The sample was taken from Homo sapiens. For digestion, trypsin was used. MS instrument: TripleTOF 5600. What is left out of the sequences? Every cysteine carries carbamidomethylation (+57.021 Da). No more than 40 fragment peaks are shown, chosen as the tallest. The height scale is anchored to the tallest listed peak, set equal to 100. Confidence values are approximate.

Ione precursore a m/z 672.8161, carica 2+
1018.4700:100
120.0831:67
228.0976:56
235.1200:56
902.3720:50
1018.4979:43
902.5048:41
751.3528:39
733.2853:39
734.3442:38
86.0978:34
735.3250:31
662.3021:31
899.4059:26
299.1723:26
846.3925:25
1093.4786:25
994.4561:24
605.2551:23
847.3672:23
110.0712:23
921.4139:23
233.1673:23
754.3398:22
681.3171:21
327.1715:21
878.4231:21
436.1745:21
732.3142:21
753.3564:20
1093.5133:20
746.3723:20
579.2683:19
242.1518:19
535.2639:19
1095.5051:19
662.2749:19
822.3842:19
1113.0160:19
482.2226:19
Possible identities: {"(ac)-ANVPWAEVCEK": "99%"}
Modified residues: acetylation on the N-terminus; Precursor mass error: -0.3 ppm; Matched intensity: 23%; Bond coverage: 5 of 10; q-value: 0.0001; Protein's organism: Homo sapiens; Precursor neutral mass: 1343.618 Da; Stretches of unproven order: A1-N2, A6-E7, V8-K11
Peak identities:
228.0976,b2
299.1723,a3
327.1715,b3
535.2639,y4
735.3250,y6
921.4139,y7
1018.4700,y8